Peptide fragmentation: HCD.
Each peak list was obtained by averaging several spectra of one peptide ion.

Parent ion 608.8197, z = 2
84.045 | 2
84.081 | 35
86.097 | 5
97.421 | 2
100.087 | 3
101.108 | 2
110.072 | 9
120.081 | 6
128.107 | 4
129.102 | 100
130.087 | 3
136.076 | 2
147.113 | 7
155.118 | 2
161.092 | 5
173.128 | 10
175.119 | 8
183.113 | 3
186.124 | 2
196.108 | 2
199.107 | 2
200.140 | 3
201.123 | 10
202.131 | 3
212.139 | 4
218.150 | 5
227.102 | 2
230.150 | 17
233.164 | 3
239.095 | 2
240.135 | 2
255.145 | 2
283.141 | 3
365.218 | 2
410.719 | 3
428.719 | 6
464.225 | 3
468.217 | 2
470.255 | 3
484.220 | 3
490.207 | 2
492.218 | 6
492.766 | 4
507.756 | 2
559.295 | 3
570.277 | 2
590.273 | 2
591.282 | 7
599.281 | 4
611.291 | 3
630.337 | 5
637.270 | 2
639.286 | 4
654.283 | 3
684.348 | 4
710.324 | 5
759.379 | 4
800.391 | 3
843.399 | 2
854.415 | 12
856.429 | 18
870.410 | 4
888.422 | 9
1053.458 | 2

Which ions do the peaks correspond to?
  147.113 y1
  218.150 y2
  365.218 y3
  559.295 y5
  630.337 y6
  759.379 y7
  888.422 y8
  201.123 b2
  129.102 y1-H2O
  130.087 y1-NH3
  200.140 y2-H2O
  870.410 y8-H2O
  183.113 b2-H2O
  570.277 b5-NH3
  173.128 a2
  84.045 Imm-E-H2O
  84.081 Imm-K-NH3
  101.108 Imm-K
  110.072 Imm-H
  120.081 Imm-F
  202.131 b2 13C

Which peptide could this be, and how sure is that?
VTKP[Dioxidation]EAGHFAK [99%]

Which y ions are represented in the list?
y1, y2, y3, y5, y6, y7 and y8.

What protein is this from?
Large ribosomal subunit protein uL3 (rplC, P60438), residues 60 to 70.

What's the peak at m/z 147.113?
The annotation at m/z 147.113 is y1, which stands for the last residue (K), charge 1+.

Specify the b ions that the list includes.
b2.